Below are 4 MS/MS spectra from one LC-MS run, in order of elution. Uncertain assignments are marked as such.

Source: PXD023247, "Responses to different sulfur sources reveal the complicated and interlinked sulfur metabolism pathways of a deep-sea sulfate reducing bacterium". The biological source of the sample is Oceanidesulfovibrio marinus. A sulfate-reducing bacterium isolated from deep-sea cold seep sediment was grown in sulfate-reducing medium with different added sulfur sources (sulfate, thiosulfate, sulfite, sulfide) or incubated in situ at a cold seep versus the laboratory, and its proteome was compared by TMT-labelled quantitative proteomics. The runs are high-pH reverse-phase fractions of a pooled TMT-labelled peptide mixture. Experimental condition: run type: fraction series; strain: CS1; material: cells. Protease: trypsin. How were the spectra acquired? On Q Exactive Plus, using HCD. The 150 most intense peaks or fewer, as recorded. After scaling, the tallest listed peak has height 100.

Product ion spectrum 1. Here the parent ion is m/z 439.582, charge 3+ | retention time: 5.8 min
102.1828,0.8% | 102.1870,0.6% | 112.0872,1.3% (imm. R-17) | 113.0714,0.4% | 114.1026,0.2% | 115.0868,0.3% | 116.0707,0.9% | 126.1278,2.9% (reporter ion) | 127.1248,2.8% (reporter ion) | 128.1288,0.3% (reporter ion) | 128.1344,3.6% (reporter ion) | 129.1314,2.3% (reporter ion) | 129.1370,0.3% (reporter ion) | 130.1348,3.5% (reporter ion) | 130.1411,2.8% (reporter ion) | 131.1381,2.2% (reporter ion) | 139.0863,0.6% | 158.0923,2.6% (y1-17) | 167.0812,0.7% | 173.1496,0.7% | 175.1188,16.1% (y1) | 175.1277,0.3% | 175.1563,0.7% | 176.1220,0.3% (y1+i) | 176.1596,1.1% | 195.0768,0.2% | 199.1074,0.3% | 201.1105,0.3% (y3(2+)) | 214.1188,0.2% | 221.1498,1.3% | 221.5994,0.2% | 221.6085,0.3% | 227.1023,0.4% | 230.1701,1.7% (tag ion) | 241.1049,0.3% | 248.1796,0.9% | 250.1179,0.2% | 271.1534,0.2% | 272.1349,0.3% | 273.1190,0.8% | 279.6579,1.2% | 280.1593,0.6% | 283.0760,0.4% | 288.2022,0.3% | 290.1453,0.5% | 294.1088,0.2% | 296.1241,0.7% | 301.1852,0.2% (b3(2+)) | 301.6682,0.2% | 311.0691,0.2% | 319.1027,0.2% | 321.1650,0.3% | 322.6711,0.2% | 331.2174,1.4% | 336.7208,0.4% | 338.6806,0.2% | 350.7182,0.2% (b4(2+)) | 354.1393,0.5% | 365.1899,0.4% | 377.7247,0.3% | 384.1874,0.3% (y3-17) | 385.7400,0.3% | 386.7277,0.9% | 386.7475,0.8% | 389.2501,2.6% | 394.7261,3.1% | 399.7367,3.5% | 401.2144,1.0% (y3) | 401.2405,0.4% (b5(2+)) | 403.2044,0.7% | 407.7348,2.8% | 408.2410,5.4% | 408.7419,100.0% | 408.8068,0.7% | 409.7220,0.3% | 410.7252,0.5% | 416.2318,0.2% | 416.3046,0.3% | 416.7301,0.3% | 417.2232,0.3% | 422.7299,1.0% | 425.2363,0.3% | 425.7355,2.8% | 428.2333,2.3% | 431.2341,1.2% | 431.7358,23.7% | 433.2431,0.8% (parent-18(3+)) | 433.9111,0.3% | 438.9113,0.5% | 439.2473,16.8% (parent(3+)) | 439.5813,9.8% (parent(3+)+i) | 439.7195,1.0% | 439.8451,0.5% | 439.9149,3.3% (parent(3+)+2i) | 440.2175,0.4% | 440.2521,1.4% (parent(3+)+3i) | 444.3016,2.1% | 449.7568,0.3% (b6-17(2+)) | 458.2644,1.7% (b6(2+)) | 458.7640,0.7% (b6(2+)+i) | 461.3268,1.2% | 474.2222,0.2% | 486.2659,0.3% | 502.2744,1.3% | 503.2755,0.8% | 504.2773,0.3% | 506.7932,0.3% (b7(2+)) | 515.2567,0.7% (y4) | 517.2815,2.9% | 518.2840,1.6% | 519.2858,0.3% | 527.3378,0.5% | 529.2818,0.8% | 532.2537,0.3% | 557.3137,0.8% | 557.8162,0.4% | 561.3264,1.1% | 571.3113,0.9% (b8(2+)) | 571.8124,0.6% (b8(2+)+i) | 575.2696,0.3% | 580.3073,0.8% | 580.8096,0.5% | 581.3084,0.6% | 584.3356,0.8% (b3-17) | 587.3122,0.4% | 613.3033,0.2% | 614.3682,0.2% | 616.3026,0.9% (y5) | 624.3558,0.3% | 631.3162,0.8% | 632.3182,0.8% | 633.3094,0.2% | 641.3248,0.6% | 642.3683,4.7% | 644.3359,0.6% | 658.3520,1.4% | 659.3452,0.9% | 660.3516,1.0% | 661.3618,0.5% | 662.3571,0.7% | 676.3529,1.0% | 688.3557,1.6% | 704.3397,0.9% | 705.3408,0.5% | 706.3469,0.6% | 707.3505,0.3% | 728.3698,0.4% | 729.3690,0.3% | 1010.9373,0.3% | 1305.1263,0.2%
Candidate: (tmt)-RQSVTNPER isolated at M+1
Confidence: low

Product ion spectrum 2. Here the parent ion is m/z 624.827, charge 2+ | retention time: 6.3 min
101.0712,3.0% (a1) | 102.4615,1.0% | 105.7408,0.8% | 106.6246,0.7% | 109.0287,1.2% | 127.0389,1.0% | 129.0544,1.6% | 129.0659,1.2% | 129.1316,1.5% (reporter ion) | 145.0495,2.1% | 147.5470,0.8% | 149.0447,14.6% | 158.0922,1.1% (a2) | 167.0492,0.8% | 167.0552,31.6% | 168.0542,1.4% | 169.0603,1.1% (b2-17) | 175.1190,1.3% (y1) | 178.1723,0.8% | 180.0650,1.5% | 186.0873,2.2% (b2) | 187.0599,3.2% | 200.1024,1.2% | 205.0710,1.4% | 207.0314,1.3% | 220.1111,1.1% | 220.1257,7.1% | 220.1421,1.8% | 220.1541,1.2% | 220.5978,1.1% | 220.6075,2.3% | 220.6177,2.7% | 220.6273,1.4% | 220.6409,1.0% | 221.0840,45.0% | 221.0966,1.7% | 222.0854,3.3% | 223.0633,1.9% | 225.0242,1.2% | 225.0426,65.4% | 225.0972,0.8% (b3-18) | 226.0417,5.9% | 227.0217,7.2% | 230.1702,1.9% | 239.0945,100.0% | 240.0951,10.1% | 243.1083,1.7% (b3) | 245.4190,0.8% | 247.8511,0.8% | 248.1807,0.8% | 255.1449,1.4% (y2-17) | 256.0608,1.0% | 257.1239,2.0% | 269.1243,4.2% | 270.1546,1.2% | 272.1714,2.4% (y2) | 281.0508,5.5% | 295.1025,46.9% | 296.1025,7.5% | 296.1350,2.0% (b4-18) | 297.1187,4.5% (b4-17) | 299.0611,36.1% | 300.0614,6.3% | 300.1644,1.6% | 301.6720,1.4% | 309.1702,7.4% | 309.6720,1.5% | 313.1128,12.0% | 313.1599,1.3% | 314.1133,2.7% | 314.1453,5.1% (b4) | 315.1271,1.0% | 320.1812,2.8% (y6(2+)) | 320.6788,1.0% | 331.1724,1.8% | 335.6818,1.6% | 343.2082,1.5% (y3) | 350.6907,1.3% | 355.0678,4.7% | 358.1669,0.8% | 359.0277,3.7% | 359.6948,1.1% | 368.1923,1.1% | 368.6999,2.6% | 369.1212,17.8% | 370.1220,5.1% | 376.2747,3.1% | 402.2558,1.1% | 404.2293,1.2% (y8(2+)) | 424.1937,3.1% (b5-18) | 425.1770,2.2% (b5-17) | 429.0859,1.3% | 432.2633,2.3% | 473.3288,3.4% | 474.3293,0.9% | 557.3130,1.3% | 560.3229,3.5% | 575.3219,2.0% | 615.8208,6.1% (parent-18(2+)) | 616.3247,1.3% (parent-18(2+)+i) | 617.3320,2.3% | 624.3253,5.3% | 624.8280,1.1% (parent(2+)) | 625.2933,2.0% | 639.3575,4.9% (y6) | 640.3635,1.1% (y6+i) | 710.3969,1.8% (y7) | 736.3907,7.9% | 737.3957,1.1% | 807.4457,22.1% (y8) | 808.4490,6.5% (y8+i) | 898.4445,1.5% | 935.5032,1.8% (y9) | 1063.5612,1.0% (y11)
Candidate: QGGAQPAPQAAPR
Confidence: fairly high
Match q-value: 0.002; Stretches of unproven order: Q1-G2, P8-A10

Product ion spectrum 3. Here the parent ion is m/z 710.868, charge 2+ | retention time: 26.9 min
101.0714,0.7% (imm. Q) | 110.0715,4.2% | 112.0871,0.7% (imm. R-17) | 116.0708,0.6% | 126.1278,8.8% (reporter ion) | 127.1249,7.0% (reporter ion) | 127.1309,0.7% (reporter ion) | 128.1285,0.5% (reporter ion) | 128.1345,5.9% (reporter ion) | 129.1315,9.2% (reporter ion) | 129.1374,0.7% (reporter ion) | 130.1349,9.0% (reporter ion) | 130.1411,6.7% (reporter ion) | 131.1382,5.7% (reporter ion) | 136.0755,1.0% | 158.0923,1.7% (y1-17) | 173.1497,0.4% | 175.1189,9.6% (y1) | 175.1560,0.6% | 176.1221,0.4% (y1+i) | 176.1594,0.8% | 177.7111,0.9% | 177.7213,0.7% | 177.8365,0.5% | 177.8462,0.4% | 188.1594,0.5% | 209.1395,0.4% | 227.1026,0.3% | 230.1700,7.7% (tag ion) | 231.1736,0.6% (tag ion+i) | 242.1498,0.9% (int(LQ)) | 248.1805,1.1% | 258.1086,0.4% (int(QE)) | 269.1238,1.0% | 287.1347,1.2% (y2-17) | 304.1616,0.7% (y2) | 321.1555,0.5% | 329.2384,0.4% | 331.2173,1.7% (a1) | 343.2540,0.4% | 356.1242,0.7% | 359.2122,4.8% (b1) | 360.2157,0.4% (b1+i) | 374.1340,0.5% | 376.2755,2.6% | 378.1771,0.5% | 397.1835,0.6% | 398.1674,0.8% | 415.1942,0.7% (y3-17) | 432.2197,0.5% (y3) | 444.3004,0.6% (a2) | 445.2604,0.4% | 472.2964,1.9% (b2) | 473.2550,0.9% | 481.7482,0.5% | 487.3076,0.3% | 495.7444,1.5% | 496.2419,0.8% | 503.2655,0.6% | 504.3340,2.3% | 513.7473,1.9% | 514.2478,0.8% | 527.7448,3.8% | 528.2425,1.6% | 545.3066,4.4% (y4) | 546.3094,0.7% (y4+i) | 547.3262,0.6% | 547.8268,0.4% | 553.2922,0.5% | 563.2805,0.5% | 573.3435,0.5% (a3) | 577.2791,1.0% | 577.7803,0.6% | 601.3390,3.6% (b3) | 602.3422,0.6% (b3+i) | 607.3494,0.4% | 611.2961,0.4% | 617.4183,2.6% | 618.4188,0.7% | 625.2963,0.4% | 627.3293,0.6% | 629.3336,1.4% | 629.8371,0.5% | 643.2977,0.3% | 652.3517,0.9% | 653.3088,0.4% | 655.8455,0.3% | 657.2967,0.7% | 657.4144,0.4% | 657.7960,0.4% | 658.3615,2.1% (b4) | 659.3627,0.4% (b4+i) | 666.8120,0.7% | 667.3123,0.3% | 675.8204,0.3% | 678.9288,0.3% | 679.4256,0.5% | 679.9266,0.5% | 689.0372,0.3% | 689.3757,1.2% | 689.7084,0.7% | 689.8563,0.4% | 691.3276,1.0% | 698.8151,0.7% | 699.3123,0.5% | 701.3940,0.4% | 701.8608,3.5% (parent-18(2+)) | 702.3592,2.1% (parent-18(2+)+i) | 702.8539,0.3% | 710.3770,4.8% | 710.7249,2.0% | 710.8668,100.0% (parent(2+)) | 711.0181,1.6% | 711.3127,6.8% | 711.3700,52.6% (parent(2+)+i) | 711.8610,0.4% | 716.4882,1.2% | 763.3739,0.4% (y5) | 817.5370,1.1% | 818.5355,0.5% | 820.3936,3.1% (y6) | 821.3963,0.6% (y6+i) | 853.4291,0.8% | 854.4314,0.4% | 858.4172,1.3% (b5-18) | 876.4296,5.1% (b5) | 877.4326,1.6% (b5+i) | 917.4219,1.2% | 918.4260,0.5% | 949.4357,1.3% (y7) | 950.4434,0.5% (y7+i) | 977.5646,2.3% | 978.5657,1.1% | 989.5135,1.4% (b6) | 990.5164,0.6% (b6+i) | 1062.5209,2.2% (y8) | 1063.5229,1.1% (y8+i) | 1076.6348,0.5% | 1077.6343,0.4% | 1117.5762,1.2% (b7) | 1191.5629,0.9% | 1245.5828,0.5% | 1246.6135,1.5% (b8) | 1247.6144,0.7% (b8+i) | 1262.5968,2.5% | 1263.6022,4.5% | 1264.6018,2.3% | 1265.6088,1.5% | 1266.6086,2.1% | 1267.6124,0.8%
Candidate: (tmt)-ELEGW(diox)LQER
Confidence: fairly high
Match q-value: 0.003; Stretches of unproven order: none

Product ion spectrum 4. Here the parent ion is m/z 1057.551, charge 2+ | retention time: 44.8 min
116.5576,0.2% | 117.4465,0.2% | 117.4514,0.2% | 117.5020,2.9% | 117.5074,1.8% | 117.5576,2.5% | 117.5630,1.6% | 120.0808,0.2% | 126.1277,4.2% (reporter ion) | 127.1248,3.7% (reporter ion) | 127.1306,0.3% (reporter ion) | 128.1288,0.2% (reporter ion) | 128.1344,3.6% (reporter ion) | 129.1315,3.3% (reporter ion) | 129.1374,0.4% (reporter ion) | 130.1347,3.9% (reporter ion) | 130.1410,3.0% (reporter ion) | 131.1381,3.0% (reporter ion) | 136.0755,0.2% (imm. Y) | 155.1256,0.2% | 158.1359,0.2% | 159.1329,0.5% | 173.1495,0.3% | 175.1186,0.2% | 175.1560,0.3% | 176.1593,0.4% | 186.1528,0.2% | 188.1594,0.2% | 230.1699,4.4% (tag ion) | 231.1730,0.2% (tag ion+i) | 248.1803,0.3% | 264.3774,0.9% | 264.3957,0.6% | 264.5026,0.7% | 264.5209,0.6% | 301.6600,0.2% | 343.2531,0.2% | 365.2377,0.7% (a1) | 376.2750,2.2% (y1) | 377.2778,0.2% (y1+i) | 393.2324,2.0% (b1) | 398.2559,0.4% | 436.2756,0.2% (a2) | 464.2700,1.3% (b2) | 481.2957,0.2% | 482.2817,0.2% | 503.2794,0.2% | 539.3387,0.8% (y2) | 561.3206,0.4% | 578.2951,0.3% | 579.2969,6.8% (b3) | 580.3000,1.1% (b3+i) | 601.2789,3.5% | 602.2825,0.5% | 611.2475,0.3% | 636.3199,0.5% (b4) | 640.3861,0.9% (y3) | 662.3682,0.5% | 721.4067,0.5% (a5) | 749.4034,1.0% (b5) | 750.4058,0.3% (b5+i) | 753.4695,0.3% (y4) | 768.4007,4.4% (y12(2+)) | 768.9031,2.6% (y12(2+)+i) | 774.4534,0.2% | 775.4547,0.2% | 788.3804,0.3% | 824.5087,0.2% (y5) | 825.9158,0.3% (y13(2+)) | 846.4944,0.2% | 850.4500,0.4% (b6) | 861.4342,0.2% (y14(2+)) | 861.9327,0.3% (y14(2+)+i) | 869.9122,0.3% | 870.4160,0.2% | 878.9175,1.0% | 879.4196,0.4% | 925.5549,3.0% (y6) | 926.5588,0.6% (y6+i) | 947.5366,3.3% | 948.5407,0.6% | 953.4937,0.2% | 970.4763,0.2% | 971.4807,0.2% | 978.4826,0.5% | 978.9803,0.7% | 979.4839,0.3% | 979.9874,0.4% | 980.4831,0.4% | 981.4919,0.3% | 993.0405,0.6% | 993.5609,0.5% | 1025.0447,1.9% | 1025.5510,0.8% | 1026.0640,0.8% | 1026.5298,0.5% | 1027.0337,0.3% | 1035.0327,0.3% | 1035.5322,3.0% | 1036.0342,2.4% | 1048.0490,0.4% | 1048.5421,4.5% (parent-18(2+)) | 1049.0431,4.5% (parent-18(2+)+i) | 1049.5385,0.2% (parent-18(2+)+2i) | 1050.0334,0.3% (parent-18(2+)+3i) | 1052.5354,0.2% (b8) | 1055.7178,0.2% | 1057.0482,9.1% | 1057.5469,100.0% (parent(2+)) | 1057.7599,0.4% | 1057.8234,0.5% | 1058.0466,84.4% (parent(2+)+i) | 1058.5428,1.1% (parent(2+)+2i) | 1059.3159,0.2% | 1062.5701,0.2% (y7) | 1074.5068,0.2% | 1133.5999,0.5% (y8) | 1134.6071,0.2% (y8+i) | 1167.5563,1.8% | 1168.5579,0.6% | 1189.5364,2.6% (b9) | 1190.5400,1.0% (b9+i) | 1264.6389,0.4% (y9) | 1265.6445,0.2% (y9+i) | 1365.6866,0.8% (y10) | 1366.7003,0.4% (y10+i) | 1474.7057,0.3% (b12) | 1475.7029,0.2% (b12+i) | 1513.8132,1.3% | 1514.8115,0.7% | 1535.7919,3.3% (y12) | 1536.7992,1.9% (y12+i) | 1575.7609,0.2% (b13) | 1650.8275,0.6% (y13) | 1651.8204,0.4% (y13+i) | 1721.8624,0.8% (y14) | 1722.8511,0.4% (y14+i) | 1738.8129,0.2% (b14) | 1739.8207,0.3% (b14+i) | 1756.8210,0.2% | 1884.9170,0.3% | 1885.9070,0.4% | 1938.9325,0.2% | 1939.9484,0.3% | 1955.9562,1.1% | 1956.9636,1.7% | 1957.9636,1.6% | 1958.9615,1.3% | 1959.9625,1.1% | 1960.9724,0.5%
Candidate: (tmt)-YADGLTMADTAITYK(tmt) plus a sodium ion in place of a proton (+21.982 Da), site not determined
Confidence: fairly high